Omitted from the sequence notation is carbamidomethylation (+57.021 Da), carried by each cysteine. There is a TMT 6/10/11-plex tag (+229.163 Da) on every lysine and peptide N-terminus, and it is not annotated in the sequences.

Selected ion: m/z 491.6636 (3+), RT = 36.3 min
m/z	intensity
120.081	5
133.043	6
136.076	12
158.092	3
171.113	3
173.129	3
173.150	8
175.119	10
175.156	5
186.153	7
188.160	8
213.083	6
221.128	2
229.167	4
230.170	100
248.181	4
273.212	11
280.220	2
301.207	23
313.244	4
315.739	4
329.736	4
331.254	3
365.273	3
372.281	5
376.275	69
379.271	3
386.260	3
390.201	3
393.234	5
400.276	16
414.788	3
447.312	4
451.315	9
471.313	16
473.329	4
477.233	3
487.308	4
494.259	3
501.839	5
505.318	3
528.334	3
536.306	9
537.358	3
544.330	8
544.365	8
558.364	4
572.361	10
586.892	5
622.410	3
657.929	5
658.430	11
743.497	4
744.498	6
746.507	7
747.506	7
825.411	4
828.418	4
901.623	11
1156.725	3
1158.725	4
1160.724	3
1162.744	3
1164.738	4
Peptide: AVATPAKK
Assignment confidence: almost certain
Modified residues: only the fixed ones
Theoretical neutral mass: 1471.9695 Da
Matched intensity: 56%
Bonds covered: 5 of 7
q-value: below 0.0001
Protein match: Nucleolin (Ncl, P09405)
Species: Mus musculus
Measured neutral mass: 1471.969 Da
Peak annotations:
- 230.170: whole tag
- 376.275: y1
- 301.207: b1
- 400.276: b2
- 471.313: b3
- 273.212: a1
- 901.623: y4
- 572.361: b4
- 451.315: y4++
- 544.365: a4
- 372.281: a2
- 501.839: y5++
- 586.892: y7++
- 537.358: y6++

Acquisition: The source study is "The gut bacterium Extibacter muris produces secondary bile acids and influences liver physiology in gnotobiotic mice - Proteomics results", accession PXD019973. The sample analysed here came from Mus musculus. Recorded for this sample: material: liver. The proteins had been digested by trypsin. What were the spectra measured on? Q Exactive HF.